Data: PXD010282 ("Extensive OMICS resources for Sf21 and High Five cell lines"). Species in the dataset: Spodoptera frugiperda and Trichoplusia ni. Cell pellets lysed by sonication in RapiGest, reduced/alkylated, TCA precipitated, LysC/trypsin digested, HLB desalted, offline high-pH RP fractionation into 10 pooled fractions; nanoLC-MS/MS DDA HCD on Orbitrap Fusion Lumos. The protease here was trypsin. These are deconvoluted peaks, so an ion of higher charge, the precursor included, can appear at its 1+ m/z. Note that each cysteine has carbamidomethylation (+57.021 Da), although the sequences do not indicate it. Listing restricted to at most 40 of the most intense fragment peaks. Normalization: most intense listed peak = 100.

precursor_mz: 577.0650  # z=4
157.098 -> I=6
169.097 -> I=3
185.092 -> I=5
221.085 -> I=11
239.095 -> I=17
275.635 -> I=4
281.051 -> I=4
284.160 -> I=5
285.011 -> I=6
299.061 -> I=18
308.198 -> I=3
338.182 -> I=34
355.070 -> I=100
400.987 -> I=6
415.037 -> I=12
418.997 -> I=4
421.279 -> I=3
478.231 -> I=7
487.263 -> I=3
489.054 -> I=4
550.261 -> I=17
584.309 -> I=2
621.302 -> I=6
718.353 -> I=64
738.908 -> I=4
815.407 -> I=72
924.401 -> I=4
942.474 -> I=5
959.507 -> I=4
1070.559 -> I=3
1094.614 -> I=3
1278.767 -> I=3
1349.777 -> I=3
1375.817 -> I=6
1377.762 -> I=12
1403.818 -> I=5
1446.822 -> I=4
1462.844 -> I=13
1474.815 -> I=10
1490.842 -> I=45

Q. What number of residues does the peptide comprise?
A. 20 residues in total.

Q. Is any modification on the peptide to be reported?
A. Nope.

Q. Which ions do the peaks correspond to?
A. 157.098 a2, 169.097 PA internal, 185.092 b2, 275.635 y4 2+, 284.160 b3, 308.198 PPL internal, 338.182 y2, 421.279 PPLL internal, 478.231 PPAPD internal, 550.261 y4, 584.309 b10 2+, 621.302 y5, 718.353 y6, 815.407 y7, 942.474 b8, 1070.559 b9, 1377.762 b12, 1462.844 a13, 1474.815 y13-H2O, 1490.842 b13

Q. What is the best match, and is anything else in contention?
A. SPVIMREEKPPLLPPAPDYR
Estimated probability: 0.99

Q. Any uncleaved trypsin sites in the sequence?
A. The missed-cleavage count is 1, with no cut after R6.

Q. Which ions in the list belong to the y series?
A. y2, y4, y5, y6 and y7.

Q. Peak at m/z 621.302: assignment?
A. m/z 621.302 is due to y5, that is, the last 5 residues (APDYR), charge 1+.

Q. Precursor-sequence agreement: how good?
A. The calculated m/z equals 577.0648; accordingly, the error equals +0.4 ppm.